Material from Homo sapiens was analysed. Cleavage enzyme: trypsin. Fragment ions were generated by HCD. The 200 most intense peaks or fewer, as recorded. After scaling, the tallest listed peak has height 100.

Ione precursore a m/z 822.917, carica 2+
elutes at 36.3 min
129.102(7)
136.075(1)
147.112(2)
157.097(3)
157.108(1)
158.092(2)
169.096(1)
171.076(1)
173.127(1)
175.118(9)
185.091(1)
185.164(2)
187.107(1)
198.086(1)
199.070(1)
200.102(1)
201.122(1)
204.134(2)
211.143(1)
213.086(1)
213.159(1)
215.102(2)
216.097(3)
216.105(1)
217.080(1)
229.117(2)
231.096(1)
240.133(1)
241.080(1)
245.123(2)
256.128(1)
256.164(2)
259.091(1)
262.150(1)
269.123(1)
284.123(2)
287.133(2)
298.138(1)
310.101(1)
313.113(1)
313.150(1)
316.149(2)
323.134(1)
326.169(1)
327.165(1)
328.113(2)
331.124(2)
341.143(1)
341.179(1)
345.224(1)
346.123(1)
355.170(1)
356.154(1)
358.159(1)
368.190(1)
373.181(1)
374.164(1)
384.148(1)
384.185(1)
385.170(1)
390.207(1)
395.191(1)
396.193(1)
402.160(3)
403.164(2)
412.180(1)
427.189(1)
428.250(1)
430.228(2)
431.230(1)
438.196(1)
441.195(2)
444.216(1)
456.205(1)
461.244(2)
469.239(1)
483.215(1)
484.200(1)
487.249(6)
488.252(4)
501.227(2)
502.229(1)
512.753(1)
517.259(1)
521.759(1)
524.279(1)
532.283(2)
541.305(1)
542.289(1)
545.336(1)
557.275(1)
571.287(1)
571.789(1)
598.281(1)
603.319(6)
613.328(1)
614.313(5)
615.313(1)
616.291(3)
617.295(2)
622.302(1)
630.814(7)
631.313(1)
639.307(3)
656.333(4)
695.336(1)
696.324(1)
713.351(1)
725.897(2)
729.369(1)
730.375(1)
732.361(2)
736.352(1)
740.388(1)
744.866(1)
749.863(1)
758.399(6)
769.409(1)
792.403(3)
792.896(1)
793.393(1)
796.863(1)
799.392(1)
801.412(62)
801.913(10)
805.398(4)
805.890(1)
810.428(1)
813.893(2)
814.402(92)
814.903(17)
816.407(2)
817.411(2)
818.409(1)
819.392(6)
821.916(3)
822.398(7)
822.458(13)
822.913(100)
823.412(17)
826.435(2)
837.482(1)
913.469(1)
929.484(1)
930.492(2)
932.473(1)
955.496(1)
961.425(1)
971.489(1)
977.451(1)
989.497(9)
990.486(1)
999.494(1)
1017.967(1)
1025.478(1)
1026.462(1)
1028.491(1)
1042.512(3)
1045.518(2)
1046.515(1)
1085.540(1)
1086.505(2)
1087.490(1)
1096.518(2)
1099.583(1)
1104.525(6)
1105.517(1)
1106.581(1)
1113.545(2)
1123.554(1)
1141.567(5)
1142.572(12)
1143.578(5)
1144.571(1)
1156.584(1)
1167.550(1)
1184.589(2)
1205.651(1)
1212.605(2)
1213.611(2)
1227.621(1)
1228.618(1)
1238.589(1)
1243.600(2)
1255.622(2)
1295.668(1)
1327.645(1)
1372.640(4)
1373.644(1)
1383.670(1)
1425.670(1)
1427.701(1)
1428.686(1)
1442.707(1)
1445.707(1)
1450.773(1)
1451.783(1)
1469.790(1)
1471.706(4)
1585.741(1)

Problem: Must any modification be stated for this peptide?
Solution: Yes, the peptide bears carbamylation on the N-terminus.

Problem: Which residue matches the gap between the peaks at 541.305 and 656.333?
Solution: Difference 115.028, in line with aspartate (D) (residue mass 115.027).

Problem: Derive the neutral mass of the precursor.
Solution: From (m/z − 1.00728) × 2 we get 1643.819 Da.

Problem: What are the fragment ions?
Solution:
- y1, 175.118
- y2, 262.150
- y3, 390.207
- y4, 461.244
- y5, 532.283
- y6, 603.319
- y7, 732.361
- y8, 819.392
- y9, 932.473
- y10, 989.497
- y11, 1104.525
- y12++, 630.814
- y13++, 695.336
- y14++, 744.866
- b1, 157.097
- b2, 256.164
- b4, 541.305
- b5, 656.333
- b6, 713.351
- b7, 826.435
- b8, 913.469
- b9, 1042.512
- b9++, 521.759
- b10, 1113.545
- b10++, 557.275
- b11, 1184.589
- b12, 1255.622
- b13, 1383.670
- y1-H2O, 157.108
- y1-NH3, 158.092
- y2-NH3, 245.123
- y3-NH3, 373.181
- y4-NH3, 444.216
- y10-H2O, 971.489
- y11-H2O, 1086.505
- y11-NH3, 1087.490
- y12-NH3, 1243.600
- y12-NH3++, 622.302
- y13-NH3, 1372.640
- y14-NH3, 1471.706
- y14-NH3++, 736.352
- b4-NH3, 524.279
- b5-NH3, 639.307
- b6-NH3, 696.324
- b9-NH3, 1025.478
- b9-H2O++, 512.753
- b10-NH3, 1096.518
- b11-NH3, 1167.550
- b12-NH3, 1238.589
- a1, 129.102
- a11, 1156.584
- a12, 1227.621
- parent-NH3++, 814.402
- parent++, 822.913
- internal-LS-CO, 173.127
- internal-QS-H2O, 198.086
- internal-SE-H2O, 199.070
- internal-AQ, 200.102
- internal-LS, 201.122
- internal-QS, 216.097
- internal-SE, 217.080
- internal-VE, 229.117
- internal-AQS-H2O, 269.123
- internal-AQS, 287.133
- y12++ isotope, 631.313
- parent-NH3++ isotope, 814.903
- parent++ isotope, 823.412
- a12 isotope, 1228.618
- y13-NH3 isotope, 1373.644

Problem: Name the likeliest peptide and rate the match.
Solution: [Carbamyl]-IVERDGLSEAAAQSR [confident]
Apparently also in the isolation window: VDTNAPDLSLEGPEGK (2+), giving y1 147.112, y2 204.134, b2 215.102, b3 316.149, y4 430.228, y5 487.249, b5 501.227, b6 598.281, y6 616.291, y7 729.369, y8 816.407, y9 929.484, y11 1141.567, y12 1212.605, y14 1427.701